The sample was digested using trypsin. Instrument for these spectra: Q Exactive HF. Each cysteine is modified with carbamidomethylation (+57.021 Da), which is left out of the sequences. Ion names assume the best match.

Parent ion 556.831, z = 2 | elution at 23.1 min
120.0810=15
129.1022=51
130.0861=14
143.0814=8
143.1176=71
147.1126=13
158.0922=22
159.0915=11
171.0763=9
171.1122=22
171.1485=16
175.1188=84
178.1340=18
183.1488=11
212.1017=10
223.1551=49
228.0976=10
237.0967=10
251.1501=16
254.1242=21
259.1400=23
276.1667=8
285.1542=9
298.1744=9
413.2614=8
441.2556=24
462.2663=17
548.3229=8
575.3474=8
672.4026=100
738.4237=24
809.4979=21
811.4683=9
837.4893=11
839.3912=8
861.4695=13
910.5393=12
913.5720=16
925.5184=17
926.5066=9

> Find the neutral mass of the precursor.
1111.647 Da, obtained as 2 × (m/z − 1.00728).

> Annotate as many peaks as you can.
175.1188	y1
276.1667	y2
462.2663	y4
575.3474	y5
672.4026	y6
171.1122	b2
285.1542	b3
441.2556	b4
738.4237	b7
837.4893	b8
158.0922	y1-NH3
259.1400	y2-NH3
811.4683	y7-NH3
925.5184	y8-NH3
143.1176	a2
413.2614	a4
809.4979	a8
298.1744	int(PLS)

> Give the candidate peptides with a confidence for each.
GLNRPLSVTR
Estimated probability: 0.99

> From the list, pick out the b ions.
b2, b3, b4, b7 and b8.

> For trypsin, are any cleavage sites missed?
No missed sites.

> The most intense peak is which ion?
The peak at m/z 672.4026 comes from y6, that is, the last 6 residues (PLSVTR), charge 1+.

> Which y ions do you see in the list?
y1, y2, y4, y5 and y6.